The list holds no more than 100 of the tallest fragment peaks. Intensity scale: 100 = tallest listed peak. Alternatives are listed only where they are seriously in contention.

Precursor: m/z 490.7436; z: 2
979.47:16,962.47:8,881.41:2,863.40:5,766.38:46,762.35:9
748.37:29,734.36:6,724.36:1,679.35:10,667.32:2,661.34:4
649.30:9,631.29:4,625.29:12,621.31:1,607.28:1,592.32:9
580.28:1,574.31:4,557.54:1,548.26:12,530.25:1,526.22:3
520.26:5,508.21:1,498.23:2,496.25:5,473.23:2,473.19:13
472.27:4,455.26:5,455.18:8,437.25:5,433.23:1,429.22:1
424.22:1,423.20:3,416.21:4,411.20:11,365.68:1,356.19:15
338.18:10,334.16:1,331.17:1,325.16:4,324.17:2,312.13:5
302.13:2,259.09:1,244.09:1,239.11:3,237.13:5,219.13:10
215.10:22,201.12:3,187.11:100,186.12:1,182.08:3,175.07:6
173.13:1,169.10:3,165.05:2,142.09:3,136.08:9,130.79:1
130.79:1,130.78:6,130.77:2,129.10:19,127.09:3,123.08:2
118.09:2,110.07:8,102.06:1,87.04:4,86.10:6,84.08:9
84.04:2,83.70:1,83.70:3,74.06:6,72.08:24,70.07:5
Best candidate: VDVSHSHTV 50% / VDVSHHSTV 25%
Neutral mass: 979.473 Da
Peak assignments (best match):
- imm(V), 72.08
- imm(T), 74.06
- imm(H), 110.07
- y(1), 118.09
- a(2), 187.11
- y(2)-H2O, 201.12
- b(2), 215.10
- y(2), 219.13
- internal HT, 239.11
- internal DVS, 302.13
- internal SHS, 312.13
- internal VSH, 324.17
- y(6)-H2O 2+, 325.16
- y(6) 2+, 334.16
- y(3)-H2O, 338.18
- y(3), 356.19
- internal VSHS, 411.20
- b(8)-H2O 2+, 423.20
- y(5), 580.28
- b(6)-H2O, 607.28
- b(6), 625.29
- y(6)-H2O, 649.30
- y(6), 667.32
- a(7), 734.36
- y(7)-H2O, 748.37
- b(7), 762.35
- y(7), 766.38
- b(8), 863.40
- y(8), 881.41

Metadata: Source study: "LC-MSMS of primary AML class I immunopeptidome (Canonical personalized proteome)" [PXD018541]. The sample was prepared from Homo sapiens. Sample conditions: material: leukemic blasts; clinical group: acute myeloid leukemia; extract: MHC class I peptides. No digest: the peptides were measured without adding a protease. The mass spectrometer used for acquisition was Q Exactive HF.